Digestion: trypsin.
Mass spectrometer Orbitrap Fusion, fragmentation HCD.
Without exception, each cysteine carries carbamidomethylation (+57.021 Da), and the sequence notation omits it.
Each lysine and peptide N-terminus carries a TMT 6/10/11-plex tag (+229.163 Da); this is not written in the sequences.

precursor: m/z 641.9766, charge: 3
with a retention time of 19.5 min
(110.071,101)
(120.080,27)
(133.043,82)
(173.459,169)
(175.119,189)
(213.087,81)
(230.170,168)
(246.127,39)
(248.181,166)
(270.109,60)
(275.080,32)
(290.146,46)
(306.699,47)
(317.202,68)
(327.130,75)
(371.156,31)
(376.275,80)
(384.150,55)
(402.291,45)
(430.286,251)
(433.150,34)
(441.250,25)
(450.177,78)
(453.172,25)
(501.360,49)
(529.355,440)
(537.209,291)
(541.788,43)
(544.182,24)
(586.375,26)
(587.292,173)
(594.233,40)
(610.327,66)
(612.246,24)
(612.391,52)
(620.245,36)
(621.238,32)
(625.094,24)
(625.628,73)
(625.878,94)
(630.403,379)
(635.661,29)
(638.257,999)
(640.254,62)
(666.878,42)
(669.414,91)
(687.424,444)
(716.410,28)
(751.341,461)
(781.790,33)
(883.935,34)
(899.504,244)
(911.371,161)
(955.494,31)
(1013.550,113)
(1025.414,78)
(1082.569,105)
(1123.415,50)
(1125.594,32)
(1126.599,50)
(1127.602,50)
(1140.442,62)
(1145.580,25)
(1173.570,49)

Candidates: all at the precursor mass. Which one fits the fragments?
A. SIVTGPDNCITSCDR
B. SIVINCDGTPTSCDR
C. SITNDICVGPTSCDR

A, peptide SIVTGPDNCITSCDR. Compare the matched b and y ions: 17 for A, 8 for B and 7 for C.

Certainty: 0.99
Ions assigned: {"Imm-C(cam)": 133.043, "y1": 175.119, "int(PD)": 213.087, "whole tag": 230.170, "int(GPD)": 270.109, "int(NC)": 275.080, "y2": 290.146, "b1": 317.202, "int(PDN)": 327.130, "int(TGPD)": 371.156, "int(GPDN)": 384.150, "a2": 402.291, "b2": 430.286, "y3-NH3": 433.150, "y3": 450.177, "a3": 501.360, "b3": 529.355, "y4": 537.209, "b4-H2O": 612.391, "y5-H2O": 620.245, "b4": 630.403, "y5": 638.257, "b5-H2O": 669.414, "b5": 687.424, "y6": 751.341, "b7": 899.504, "y7": 911.371, "b8": 1013.550, "y8": 1025.414, "y9-NH3": 1123.415, "y9": 1140.442, "a9": 1145.580, "b9": 1173.570}